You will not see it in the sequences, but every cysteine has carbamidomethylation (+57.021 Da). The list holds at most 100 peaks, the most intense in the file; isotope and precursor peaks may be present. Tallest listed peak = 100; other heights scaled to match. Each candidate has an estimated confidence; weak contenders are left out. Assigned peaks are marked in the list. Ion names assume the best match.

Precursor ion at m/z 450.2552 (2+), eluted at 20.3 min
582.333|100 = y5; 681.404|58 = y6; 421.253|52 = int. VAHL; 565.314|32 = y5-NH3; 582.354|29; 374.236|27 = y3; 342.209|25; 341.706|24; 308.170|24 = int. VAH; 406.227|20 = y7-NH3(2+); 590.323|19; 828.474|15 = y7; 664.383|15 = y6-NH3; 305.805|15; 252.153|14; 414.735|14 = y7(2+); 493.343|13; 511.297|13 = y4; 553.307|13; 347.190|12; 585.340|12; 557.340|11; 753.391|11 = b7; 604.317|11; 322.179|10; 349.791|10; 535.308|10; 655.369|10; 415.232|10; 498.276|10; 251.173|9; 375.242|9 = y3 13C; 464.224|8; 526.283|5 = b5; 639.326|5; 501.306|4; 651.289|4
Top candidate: AFVAHLNK (firm, 99%)
Error: -7.4 ppm
Share of listed intensity explained: 58%
Bond coverage: 6 of 7
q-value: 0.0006
Species: Caulobacter vibrioides
Residues the ladder does not order: L6-N7

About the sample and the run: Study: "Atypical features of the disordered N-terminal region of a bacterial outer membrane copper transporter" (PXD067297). Material from Caulobacter vibrioides NA1000 was analysed. The sample: strain: NA1000; medium: PYE. Proteolysis was carried out with trypsin. The measurements were made on timsTOF Pro.